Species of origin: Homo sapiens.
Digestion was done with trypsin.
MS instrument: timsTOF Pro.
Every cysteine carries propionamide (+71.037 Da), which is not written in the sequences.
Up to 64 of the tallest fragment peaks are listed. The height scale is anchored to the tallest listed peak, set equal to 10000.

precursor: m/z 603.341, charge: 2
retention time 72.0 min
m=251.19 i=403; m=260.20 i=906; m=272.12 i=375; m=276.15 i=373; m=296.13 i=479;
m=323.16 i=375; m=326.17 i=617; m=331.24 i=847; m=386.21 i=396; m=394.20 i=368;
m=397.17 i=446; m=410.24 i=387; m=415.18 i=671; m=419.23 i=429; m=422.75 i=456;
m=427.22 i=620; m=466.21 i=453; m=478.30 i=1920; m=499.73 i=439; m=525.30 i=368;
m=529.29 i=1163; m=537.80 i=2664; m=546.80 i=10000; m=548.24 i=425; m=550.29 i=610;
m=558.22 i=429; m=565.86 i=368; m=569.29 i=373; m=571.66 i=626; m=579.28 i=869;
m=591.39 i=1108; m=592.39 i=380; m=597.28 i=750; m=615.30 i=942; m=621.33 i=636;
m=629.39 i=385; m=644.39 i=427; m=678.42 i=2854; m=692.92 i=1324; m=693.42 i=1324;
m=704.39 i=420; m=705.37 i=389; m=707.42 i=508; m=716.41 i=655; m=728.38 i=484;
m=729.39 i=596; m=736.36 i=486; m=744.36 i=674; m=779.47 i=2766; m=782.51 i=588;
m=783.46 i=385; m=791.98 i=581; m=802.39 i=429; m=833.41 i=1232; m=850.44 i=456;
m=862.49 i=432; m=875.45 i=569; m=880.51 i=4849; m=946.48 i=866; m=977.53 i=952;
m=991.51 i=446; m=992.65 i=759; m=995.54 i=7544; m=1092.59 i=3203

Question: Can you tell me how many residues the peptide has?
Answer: Length: 11 residues.

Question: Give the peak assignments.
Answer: 260.20 (y2 +LK), 331.24 (y3 +A), 478.30 (y4 +F), 591.39 (y5 +I), 678.42 (y6 +S), 779.47 (y7 +T), 880.51 (y8 +T), 995.54 (y9 +D), 1092.59 (y10 +P), 546.80 (y10^2), 326.17 (b3 +LPD), 427.22 (b4 +T), 615.30 (b6 +TS), 728.38 (b7 +I), 875.45 (b8 +F), 946.48 (b9 +A), 862.49 (y8-H2O), 977.53 (y9-H2O), 537.80 (y10-H2O^2), 597.28 (b6-H2O), 415.18 (internal PDTT), 419.23 (internal SIFA)

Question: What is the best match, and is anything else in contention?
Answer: LPDTTSIFALK [99%]

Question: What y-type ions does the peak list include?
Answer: y2, y3, y4, y5, y6, y7, y8, y9 and y10.

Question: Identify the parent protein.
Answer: Cyclin-dependent kinase 16 (CDK16, Q00536), residues 456 to 466.

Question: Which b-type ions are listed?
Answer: b3, b4, b6, b7, b8 and b9.

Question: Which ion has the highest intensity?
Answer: m/z 546.80 represents y10^2, namely the last 10 residues (PDTTSIFALK), charge 2+.